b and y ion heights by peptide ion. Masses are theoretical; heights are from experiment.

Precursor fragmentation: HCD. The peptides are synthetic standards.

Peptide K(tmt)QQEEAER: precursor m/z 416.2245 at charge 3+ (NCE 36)
761.342|40 "y(6)+", 633.284|79 "y(5)+", 504.241|93 "y(4)+"
486.324|100 "b(2)+", 375.199|92 "y(3)+", 304.162|37 "y(2)+"
243.666|12 "b(2)++", 175.119|93 "y(1)+"

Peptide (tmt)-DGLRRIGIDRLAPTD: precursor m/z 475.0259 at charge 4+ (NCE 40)
672.367|10 "y(6)+", 671.404|6 "b(4)+", 613.364|26 "b(9)++"
555.851|6 "b(8)++", 555.004|4 "b(13)+++", 522.653|14 "b(12)+++"
518.302|36 "y(14)+++", 515.303|10 "b(3)+", 499.309|30 "b(7)++"
498.974|14 "b(11)+++", 461.279|30 "b(10)+++", 414.256|8 "b(5)++"
409.245|80 "b(9)+++", 402.219|16 "b(2)+", 345.197|100 "b(1)+"
336.206|8 "b(4)++", 333.208|6 "b(7)+++", 332.145|18 "y(3)+"
276.506|20 "b(5)+++", 235.092|12 "y(2)+", 134.045|56 "y(1)+"

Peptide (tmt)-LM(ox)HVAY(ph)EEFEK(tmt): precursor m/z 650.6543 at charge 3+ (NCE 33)
1224.539|26 "y(7)+", 1169.526|3 "b(7)+", 1153.502|26 "y(6)+"
1040.484|3 "b(6)+", 910.472|35 "y(5)+", 797.454|9 "b(5)+"
787.844|4 "b(10)++", 781.429|46 "y(4)+", 726.417|25 "b(4)+"
723.322|8 "b(9)++", 652.387|100 "y(3)+", 649.788|76 "b(8)++"
627.349|64 "b(3)+", 612.773|3 "y(7)++", 585.267|66 "b(7)++"
520.746|78 "b(6)++", 505.318|94 "y(2)+", 490.290|10 "b(2)+"
399.231|60 "b(5)++", 376.276|82 "y(1)+", 363.712|51 "b(4)++"
343.254|7 "b(1)+", 326.697|6 "y(3)++", 314.178|56 "b(3)++"

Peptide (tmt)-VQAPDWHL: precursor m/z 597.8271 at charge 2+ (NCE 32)
926.493|56 "b(6)+", 740.414|100 "b(5)+", 738.357|1 "y(6)+"
667.320|4 "y(5)+", 570.267|1 "y(4)+", 532.280|28 "b(7)++"
528.334|23 "b(3)+", 457.297|12 "b(2)+", 455.240|26 "y(3)+"
329.239|8 "b(1)+", 269.161|49 "y(2)+"

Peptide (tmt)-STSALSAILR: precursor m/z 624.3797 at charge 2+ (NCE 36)
1073.640|24 "b(9)+", 960.556|55 "b(8)+", 931.557|36 "y(9)+"
847.472|100 "b(7)+", 830.509|26 "y(8)+", 776.435|45 "b(6)+"
743.477|14 "y(7)+", 689.403|37 "b(5)+", 672.440|11 "y(6)+"
576.319|44 "b(4)+", 559.356|9 "y(5)+", 505.282|13 "b(3)+"
472.324|4 "y(4)+", 418.250|10 "b(2)+", 401.287|3 "y(3)+"
372.242|1 "y(7)++", 317.202|20 "b(1)+", 288.203|9 "y(2)+"
175.119|79 "y(1)+"

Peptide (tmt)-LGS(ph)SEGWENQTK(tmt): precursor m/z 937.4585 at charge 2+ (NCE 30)
1307.643|24 "y(9)+", 1220.611|9 "y(8)+", 1091.568|34 "y(7)+"
1034.547|10 "y(6)+", 848.468|20 "y(5)+", 783.349|10 "b(5)+"
719.425|35 "y(4)+", 605.382|15 "y(3)+", 477.323|32 "y(2)+"
400.276|22 "b(2)+", 376.276|100 "y(1)+", 343.254|40 "b(1)+"

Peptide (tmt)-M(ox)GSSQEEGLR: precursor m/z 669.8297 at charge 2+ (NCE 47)
962.454|39 "y(9)+", 905.432|9 "y(8)+", 818.400|20 "y(7)+"
736.350|2 "b(5)+", 731.368|9 "y(6)+", 608.291|2 "b(4)+"
603.310|6 "y(5)+", 521.259|5 "b(3)+", 474.267|34 "y(4)+"
377.206|3 "b(1)+", 345.224|75 "y(3)+", 288.203|5 "y(2)+"
175.119|100 "y(1)+"

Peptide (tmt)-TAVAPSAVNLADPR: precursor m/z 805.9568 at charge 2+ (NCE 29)
1339.742|51 "b(12)+", 1280.696|2 "y(13)+", 1224.715|1 "b(11)+"
1209.659|1 "y(12)+", 1153.678|1 "b(10)+", 1110.590|3 "y(11)+"
1040.594|2 "b(9)+", 1039.553|5 "y(10)+", 926.551|3 "b(8)+"
827.482|2 "b(7)+", 572.361|12 "b(4)+", 501.323|8 "b(3)+"
402.255|4 "b(2)+", 331.218|2 "b(1)+", 272.172|100 "y(2)+"
175.119|2 "y(1)+"

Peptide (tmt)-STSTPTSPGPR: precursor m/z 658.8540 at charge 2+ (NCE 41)
1045.536|8 "b(9)+", 1000.506|40 "y(10)+", 899.458|32 "y(9)+"
891.462|47 "b(7)+", 812.426|17 "y(8)+", 804.430|33 "b(6)+"
711.378|54 "y(7)+", 606.330|100 "b(4)+", 513.278|10 "y(5)+"
505.282|46 "b(3)+", 426.246|56 "y(4)+", 418.250|25 "b(2)+"
317.202|47 "b(1)+", 272.172|10 "y(2)+", 175.119|32 "y(1)+"

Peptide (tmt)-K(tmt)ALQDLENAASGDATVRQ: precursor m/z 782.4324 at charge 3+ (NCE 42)
1446.682|2 "y(14)+", 1331.655|2 "y(13)+", 1218.571|2 "y(12)+"
1127.719|1 "b(6)+", 1089.528|4 "y(11)+", 1014.635|6 "b(5)+"
975.485|3 "y(10)+", 904.448|7 "y(9)+", 899.608|2 "b(4)+"
833.411|8 "y(8)+", 771.549|2 "b(3)+", 756.943|1 "b(10)++"
746.379|4 "y(7)+", 721.424|4 "b(9)++", 689.358|2 "y(6)+"
685.906|13 "b(8)++", 658.465|4 "b(2)+", 628.884|17 "b(7)++"
587.428|10 "b(1)+", 574.331|26 "y(5)+", 564.363|13 "b(6)++"
507.821|100 "b(5)++", 503.294|2 "y(4)+", 450.308|12 "b(4)++"
402.246|2 "y(3)+", 386.278|11 "b(3)++", 329.736|11 "b(2)++"
303.178|3 "y(2)+", 294.218|8 "b(1)++", 147.076|5 "y(1)+"

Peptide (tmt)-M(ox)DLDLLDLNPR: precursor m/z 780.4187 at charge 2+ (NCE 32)
1288.666|7 "b(9)+", 1183.632|16 "y(10)+", 1174.623|4 "b(8)+"
1068.605|19 "y(9)+", 1061.539|34 "b(7)+", 955.521|13 "y(8)+"
946.512|3 "b(6)+", 840.494|35 "y(7)+", 833.428|6 "b(5)+"
727.410|8 "y(6)+", 720.344|16 "b(4)+", 614.326|4 "y(5)+"
499.299|100 "y(4)+", 492.233|11 "b(2)+", 386.215|3 "y(3)+"
377.206|6 "b(1)+", 272.172|15 "y(2)+", 175.119|4 "y(1)+"

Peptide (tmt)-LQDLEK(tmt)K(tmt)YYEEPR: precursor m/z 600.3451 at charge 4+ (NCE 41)
1028.559|2 "y(12)++", 964.530|2 "y(11)++", 907.017|3 "y(10)++"
856.384|3 "y(6)+", 828.466|9 "b(5)+", 742.087|4 "b(12)+++"
709.736|11 "b(11)+++", 699.424|3 "b(4)+", 693.320|3 "y(5)+"
686.042|2 "y(12)+++", 666.722|11 "b(10)+++", 623.708|5 "b(9)+++"
607.324|1 "y(7)++", 605.014|7 "y(10)+++", 593.366|3 "b(6)++"
586.340|26 "b(3)+", 569.353|4 "b(8)+++", 530.257|2 "y(4)+"
524.305|1 "y(8)+++", 514.999|4 "b(7)+++", 471.313|6 "b(2)+"
401.214|5 "y(3)+", 343.254|10 "b(1)+", 272.172|100 "y(2)+"
175.119|30 "y(1)+"